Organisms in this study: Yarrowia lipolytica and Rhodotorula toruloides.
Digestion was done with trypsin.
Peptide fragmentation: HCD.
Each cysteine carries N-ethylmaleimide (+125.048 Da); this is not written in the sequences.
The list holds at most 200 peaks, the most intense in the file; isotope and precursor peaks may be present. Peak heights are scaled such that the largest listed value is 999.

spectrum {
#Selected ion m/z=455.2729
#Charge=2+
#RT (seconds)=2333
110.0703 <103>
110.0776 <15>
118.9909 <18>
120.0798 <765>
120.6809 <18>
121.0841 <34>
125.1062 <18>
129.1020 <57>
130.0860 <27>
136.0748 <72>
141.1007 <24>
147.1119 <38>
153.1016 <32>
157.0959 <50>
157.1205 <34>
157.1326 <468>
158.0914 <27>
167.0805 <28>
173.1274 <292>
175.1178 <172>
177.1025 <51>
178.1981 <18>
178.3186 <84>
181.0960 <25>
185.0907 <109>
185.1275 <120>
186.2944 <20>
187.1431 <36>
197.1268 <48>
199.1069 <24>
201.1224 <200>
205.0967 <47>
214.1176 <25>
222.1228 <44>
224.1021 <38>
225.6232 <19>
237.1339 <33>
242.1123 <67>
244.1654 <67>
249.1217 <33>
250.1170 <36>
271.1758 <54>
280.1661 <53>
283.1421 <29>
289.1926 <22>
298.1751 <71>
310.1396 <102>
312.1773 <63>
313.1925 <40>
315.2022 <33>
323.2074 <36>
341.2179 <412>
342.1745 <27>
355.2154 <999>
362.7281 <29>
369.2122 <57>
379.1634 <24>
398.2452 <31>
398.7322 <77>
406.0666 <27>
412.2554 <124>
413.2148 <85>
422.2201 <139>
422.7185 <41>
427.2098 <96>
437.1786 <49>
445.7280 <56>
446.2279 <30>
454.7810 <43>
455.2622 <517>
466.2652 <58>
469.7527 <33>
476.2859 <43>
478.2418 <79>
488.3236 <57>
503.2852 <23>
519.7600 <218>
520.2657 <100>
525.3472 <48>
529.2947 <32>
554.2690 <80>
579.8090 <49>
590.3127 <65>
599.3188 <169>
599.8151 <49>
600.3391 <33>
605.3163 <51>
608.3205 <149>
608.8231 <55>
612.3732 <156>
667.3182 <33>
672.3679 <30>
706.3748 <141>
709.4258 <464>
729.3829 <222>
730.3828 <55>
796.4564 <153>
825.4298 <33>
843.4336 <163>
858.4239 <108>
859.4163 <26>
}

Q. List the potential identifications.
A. ISPSLAPPK, probability 99%

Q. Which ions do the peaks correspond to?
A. 147.1119 y1 | 244.1654 y2 | 341.2179 y3 | 412.2554 y4 | 525.3472 y5 | 612.3732 y6 | 709.4258 y7 | 355.2154 y7(2+) | 796.4564 y8 | 398.7322 y8(2+) | 201.1224 b2 | 298.1751 b3 | 129.1020 y1-H2O | 130.0860 y1-NH3 | 323.2074 y3-H2O | 280.1661 b3-H2O | 173.1274 a2 | 369.2122 internal-PSLA | 466.2652 internal-PSLAP

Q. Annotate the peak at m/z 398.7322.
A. Identity of m/z 398.7322: y8(2+) - the last 8 residues (SPSLAPPK), charge 2+.